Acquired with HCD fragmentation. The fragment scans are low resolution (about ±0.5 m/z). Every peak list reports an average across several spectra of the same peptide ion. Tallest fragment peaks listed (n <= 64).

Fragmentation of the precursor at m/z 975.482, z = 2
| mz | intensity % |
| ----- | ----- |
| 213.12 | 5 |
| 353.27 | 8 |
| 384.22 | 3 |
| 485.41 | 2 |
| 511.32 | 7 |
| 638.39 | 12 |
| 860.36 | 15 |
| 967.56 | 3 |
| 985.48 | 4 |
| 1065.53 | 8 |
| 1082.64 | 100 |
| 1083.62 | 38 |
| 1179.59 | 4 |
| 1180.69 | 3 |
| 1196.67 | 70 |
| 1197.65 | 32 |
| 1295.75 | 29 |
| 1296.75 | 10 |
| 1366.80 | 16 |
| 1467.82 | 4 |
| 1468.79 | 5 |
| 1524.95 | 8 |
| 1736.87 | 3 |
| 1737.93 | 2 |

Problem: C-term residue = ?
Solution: Arginine (R).

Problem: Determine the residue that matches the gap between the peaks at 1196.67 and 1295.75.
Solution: The gap equals 99.08 and corresponds to valine (V), which has a residue mass of 99.07.

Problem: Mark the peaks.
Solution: y4 511.32, y8 985.48, y9 +P 1082.64, y10 +N 1196.67, y11 +V 1295.75, y12 +A 1366.80, y13 +T 1467.82, y14 +G 1524.95, y16 +PD 1736.87, y8-18 967.56, y10-17 1179.59, b7-17 638.39, y16-18^2+ or y16-17^2+ 860.36, y9 M+1 1083.62, y10-17 M+1 1180.69, y10 M+1 1197.65, y11 M+1 1296.75, y13 M+1 1468.79, y16 M+1 1737.93

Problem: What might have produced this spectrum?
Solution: VNPDGTAVNPQAFQQHAR - 99%

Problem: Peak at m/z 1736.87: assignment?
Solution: m/z 1736.87 is identified as y16, representing the last 16 residues (PDGTAVNPQAFQQHAR), charge 1+.

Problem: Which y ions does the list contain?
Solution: y4, y8, y9, y10, y11, y12, y13, y14 and y16.